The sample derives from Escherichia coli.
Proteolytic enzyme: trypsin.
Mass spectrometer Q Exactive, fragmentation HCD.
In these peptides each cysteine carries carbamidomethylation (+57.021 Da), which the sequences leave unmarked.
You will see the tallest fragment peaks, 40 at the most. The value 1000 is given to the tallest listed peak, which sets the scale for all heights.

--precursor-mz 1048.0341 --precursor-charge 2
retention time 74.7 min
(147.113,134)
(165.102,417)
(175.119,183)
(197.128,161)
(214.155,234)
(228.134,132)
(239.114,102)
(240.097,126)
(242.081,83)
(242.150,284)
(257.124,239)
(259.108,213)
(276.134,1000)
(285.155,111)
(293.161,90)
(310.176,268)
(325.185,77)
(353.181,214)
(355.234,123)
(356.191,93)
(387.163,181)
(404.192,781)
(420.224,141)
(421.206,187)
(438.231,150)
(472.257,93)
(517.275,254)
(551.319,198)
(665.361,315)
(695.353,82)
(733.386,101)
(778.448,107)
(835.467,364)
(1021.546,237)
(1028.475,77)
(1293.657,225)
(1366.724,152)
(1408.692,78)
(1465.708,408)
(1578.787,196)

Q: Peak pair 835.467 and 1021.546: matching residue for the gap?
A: Gap 186.079: tryptophan (W), residue mass 186.079.

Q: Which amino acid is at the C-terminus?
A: That is lysine (K).

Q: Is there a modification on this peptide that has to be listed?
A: None to report.

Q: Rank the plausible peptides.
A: FQQLLGDGSQWGLNLQYK
Certainty: 99%

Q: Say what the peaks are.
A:
* 147.113 = y1
* 310.176 = y2
* 438.231 = y3
* 551.319 = y4
* 665.361 = y5
* 778.448 = y6
* 835.467 = y7
* 1021.546 = y8
* 1293.657 = y11
* 1408.692 = y12
* 1465.708 = y13
* 1578.787 = y14
* 276.134 = b2
* 404.192 = b3
* 517.275 = b4
* 420.224 = y3-H2O
* 421.206 = y3-NH3
* 259.108 = b2-NH3
* 387.163 = b3-NH3
* 214.155 = internal QL-CO
* 228.134 = internal LN
* 242.150 = internal QL
* 257.124 = internal QQ
* 285.155 = internal GLN
* 355.234 = internal QLL
* 356.191 = internal NLQ

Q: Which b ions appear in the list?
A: b2, b3 and b4.

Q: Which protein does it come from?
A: Glucose-1-phosphate thymidylyltransferase 1 (rfbA, P37744), residues 64 to 81.

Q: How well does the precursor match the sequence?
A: The theoretical m/z is 1048.0340, which gives an error of +0.1 ppm.